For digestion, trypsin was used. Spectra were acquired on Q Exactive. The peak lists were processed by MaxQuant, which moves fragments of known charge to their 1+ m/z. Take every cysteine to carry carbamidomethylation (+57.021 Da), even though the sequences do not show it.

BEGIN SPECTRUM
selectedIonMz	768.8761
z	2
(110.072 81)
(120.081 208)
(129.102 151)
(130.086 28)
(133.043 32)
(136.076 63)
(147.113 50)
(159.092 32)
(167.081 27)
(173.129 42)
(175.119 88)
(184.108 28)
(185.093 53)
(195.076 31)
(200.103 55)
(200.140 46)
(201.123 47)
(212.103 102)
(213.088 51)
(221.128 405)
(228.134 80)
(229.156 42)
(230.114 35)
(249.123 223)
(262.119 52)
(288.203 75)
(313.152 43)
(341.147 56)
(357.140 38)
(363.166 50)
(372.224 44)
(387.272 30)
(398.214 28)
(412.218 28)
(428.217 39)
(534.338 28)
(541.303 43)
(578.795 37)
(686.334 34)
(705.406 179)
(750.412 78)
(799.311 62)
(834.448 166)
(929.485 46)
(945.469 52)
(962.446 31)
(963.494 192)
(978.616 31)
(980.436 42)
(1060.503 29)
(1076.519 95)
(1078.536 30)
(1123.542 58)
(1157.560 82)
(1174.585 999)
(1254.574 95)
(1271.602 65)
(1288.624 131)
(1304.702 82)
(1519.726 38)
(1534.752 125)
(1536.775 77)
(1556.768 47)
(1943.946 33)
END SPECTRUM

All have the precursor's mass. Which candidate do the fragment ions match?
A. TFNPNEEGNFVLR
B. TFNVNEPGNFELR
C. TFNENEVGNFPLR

Choice A (TFNPNEEGNFVLR). Matched b and y ion counts: 11 for A, 6 for B and 6 for C.

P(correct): 0.99
Fragment ions: 120.081 [imm F], 175.119 [y1], 184.108 [internal NP-CO], 212.103 [internal NP], 221.128 [a2], 249.123 [b2], 262.119 [internal FN], 288.203 [y2], 341.147 [internal PNE], 363.166 [b3], 387.272 [y3], 534.338 [y4], 578.795 [y10-H2O^2], 705.406 [y6], 834.448 [y7], 945.469 [y8-H2O], 963.494 [y8], 1060.503 [y9-NH3], 1157.560 [y10-NH3], 1174.585 [y10], 1271.602 [y11-NH3], 1288.624 [y11]